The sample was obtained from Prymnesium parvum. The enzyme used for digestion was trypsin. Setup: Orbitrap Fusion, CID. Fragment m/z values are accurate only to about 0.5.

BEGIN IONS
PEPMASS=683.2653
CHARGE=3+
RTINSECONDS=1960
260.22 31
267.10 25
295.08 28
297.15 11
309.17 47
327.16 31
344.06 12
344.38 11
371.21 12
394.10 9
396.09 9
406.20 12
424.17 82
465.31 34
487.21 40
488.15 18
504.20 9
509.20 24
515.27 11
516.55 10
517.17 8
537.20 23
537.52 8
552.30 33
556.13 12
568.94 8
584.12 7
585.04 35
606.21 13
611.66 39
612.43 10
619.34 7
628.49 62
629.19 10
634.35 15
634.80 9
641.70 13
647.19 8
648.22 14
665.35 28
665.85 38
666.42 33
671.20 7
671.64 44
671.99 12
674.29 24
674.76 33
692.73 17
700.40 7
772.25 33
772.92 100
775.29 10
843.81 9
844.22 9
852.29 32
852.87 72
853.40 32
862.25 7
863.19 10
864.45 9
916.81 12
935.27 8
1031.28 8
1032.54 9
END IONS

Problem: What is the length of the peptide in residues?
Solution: Peptide length = 16 residues.

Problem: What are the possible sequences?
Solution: ESQC[+57.0215]C[+57.0215]QSHPAYTC[+57.0215]YEK
ID confidence: confident

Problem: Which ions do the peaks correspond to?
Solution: {"b3-H2O": 327.16, "b4-H2O": 487.21, "b8^2": 509.20, "y8^2": 516.55, "b10-H2O^2": 584.12, "y9^2": 585.04, "y14^3": 611.66, "y10-H2O^2": 619.34, "y10^2": 628.49, "b5-H2O": 647.19, "b5-NH3": 648.22, "b5": 665.35, "b11-H2O^2": 665.85, "b11^2": 674.76, "y11^2": 692.73, "y5": 700.40, "y12^2": 772.25, "b6-H2O": 775.29, "y13^2": 852.29, "b7-H2O": 862.25, "y6 or b7-NH3": 863.19, "y14^2": 916.81, "y8": 1031.28}

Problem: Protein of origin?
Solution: Uncharacterized protein (AB1Y20_008307, A0AB34IW90), residues 30 to 45.